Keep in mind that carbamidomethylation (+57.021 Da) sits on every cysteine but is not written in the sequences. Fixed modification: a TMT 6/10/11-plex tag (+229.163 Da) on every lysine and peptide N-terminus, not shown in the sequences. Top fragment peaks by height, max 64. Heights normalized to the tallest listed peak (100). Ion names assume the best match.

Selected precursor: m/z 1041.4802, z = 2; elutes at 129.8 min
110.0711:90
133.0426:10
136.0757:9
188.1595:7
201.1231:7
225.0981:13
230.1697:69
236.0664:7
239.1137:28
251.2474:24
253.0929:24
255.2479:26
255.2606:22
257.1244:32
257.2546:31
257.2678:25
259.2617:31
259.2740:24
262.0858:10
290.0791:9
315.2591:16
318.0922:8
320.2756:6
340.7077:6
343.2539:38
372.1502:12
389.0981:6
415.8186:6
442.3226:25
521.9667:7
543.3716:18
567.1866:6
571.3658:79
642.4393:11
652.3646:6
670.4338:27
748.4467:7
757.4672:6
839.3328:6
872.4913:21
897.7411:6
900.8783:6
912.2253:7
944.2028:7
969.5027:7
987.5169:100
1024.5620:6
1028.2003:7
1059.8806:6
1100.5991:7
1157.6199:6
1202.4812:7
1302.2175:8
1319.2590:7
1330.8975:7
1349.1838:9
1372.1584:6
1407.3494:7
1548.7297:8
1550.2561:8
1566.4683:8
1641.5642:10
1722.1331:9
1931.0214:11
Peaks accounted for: 110.0711 H immonium; 133.0426 C(cam) immonium; 136.0757 Y immonium; 225.0981 int. DH-CO; 230.1697 tag ion; 239.1137 y2-H2O; 253.0929 int. DH; 257.1244 y2; 262.0858 int. TC; 290.0791 int. CE; 315.2591 a1; 318.0922 int. SDD; 343.2539 b1; 372.1502 y3; 442.3226 b2; 543.3716 a3; 571.3658 b3; 642.4393 a4; 670.4338 b4; 757.4672 b5; 872.4913 b6; 969.5027 b7-H2O; 987.5169 b7; 1100.5991 b8; 1157.6199 b9
Assignment: LVEVSDDIGTCEYDHT - 0.99
Elemental formula: C85[13C]4H137N20[15N]O34S | Calculated monoisotopic mass: 2080.9462 Da | Mass error: -0.2 ppm | Explained intensity: 62% | Backbone bonds with an ion: 11 of 15 | From protein: Latrophilin 3 (MGAL_10B008810, A0A8B6CR38) | Position in protein: 569-584 | Taxon: Mytilus galloprovincialis | Cleavage: one end was not made by the enzyme

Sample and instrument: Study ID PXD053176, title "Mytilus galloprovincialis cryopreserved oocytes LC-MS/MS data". The sample material stems from Mytilus galloprovincialis. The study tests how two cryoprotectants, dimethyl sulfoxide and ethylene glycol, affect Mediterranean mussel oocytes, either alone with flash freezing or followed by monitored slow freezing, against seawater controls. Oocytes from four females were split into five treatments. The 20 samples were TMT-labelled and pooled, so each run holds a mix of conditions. Sample conditions: material: oocytes; multiplexed conditions: seawater control, DMSO 1.5 M, ethylene glycol 1.5 M, each cryoprotectant with flash freezing or monitored slow freezing; fraction: 1. Enzyme used for proteolysis: trypsin. Instrument of acquisition: LTQ Orbitrap Elite.